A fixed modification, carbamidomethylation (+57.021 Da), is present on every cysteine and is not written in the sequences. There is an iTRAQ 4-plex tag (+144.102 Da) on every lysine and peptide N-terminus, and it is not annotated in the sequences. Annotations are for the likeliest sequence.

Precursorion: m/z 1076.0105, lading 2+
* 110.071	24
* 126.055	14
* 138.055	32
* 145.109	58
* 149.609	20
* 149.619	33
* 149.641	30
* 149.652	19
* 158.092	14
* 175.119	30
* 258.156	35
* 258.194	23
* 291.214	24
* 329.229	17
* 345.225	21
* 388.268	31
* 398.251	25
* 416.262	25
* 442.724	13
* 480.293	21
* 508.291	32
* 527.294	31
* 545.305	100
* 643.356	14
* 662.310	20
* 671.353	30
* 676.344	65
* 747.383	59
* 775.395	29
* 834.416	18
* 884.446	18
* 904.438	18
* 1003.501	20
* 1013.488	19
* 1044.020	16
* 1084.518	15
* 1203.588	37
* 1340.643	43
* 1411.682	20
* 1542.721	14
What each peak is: 175.12 = y1, 258.19 = b1, 329.23 = b2, 416.26 = b3, 545.31 = b4, 676.34 = b5, 747.38 = b6, 884.45 = b7, 1013.49 = b8, 1084.52 = b9, 158.09 = y1-NH3, 258.16 = y2-CH4SO, 662.31 = y6-CH4SO, 775.40 = y7-CH4SO, 904.44 = y8-CH4SO, 1003.50 = y9-CH4SO, 1203.59 = y11-CH4SO, 1340.64 = y12-CH4SO, 1411.68 = y13-CH4SO, 1542.72 = y14-CH4SO, 398.25 = b3-H2O, 527.29 = b4-H2O, 388.27 = a3, 1044.02 = precursor-CH4SO²⁺, 110.07 = Imm-H, 145.11 = intact tag
Best match: IASEMAHEAVELTSSEM(ox)R
Confidence: almost certain
Elemental formula: C85[13C]3H147N24[15N]O33S2; Theoretical neutral mass: 2150.0106 Da; Bond coverage: 10 of 17; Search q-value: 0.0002; Observed mass: 2150.006 Da

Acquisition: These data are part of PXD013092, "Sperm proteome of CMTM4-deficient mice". In terms of species, the sample is from Mus musculus. Recorded for this sample: material: sperm; itraq mix: Cmtm4 knockout and wild type. The protein sample was treated with trypsin for digestion. These spectra were measured on Q Exactive.